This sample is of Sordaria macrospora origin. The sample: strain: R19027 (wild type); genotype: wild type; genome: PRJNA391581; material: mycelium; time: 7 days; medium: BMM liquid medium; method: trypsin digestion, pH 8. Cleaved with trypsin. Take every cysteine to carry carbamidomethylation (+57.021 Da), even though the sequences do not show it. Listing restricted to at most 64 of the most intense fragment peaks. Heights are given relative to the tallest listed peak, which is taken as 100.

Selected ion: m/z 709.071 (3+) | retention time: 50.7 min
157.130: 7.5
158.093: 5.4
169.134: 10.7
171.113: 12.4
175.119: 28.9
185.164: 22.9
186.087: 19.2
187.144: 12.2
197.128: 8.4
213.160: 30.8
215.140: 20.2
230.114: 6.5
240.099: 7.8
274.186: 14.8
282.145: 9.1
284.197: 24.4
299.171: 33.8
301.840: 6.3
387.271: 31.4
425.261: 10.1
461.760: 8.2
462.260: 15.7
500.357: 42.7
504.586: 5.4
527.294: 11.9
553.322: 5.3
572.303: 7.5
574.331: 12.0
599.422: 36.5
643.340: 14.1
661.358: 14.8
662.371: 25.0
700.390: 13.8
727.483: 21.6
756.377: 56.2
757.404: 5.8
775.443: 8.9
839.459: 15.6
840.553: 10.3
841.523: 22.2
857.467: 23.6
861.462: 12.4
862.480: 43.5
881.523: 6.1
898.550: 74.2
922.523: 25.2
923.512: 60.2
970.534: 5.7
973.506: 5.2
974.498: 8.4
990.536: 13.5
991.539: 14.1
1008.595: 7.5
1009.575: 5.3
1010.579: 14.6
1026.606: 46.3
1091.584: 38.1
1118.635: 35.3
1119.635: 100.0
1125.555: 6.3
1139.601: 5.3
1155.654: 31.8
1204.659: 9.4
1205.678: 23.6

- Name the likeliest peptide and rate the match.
  ALKNSEITLEQGNQVIIVR
Conf.: 99%

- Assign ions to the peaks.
  898.55 (y8) | 1026.61 (y9) | 500.36 (y4) | 599.42 (y5) | 1155.65 (y10) | 387.27 (y3) | 175.12 (y1) | 857.47 (b8) | 841.52 (y7) | 727.48 (y6) | 839.46 (b8-H2O) | 274.19 (y2) | 643.34 (b6) | 861.46 (b16-NH3 2+) | 881.52 (y8-NH3) | 158.09 (y1-NH3) | 1009.58 (y9-NH3)